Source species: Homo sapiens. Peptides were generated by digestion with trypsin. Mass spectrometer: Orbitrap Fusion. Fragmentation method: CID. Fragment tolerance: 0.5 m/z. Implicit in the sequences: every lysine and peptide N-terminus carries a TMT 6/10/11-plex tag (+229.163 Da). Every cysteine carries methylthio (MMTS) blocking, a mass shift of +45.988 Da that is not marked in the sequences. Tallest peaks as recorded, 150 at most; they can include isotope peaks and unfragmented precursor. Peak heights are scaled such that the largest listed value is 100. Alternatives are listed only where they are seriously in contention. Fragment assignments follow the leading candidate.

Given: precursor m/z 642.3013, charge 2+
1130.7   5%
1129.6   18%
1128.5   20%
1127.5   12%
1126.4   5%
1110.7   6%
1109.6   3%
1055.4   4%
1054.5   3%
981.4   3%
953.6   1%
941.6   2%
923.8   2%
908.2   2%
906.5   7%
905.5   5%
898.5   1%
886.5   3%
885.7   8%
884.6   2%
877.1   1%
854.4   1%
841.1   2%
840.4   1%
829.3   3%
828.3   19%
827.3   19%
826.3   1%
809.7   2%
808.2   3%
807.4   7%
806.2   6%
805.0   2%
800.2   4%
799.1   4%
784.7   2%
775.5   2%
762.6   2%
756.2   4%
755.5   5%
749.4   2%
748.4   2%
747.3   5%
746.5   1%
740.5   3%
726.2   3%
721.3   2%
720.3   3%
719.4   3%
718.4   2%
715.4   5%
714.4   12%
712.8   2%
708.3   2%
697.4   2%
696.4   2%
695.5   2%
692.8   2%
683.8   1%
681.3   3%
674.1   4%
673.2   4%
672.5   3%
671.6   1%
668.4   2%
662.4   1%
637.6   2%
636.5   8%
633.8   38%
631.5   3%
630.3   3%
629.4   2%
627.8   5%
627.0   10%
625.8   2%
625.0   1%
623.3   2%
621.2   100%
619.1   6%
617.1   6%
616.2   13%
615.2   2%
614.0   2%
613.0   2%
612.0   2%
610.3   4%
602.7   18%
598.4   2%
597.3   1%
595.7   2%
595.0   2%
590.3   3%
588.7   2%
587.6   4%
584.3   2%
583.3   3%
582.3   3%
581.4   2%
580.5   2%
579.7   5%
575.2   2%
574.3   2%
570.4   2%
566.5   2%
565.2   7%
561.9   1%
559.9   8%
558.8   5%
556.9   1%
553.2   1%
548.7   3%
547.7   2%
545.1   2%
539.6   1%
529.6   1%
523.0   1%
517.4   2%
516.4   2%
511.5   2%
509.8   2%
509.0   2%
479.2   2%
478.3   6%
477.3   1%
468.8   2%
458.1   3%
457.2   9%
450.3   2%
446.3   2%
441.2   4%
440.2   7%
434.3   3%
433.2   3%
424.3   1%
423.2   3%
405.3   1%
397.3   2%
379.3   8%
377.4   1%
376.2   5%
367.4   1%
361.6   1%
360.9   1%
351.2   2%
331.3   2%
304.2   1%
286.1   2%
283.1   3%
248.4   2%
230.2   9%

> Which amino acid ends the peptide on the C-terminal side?
The residue is arginine (R).

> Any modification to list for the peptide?
None to report.

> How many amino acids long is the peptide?
It contains 9 residues.

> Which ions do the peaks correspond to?
457.2 -> y4, 719.4 -> y6 +CL, 905.5 -> y8 +VS, 379.3 -> b1 +C, 478.3 -> b2 +V, 565.2 -> b3 +S, 714.4 -> b4 +C, 827.3 -> b5 +L, 981.4 -> b7 +PG, 1109.6 -> b8 +Q, 440.2 -> y4-NH3, 351.2 -> a1, 450.3 -> a2, 458.1 -> y4 isotope, 479.2 -> b2 isotope, 715.4 -> b4 isotope

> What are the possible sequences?
#1 CVSCLPGQR	0.99

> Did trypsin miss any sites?
No site was missed.